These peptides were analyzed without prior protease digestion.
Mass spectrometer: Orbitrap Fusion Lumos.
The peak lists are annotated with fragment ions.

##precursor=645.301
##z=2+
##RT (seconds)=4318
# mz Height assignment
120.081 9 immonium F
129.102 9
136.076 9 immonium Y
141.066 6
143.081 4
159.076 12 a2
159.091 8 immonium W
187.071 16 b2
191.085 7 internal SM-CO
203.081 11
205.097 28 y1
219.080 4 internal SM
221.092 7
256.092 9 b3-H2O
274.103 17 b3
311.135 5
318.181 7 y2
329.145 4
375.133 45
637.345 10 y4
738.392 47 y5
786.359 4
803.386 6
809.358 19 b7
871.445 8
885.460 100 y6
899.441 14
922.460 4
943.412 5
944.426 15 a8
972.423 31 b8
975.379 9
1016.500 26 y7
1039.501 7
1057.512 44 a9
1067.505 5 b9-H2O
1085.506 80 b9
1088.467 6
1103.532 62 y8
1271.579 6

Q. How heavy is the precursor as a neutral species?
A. The value is 1288.587 Da, the product of (m/z − 1.00728) and 2.

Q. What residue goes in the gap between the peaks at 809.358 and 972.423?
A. Spacing 163.065 -> tyrosine (Y), residue mass 163.063.

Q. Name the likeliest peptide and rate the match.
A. GESMFTRYLW
How sure: 99%

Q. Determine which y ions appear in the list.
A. y1, y2, y4, y5, y6, y7 and y8.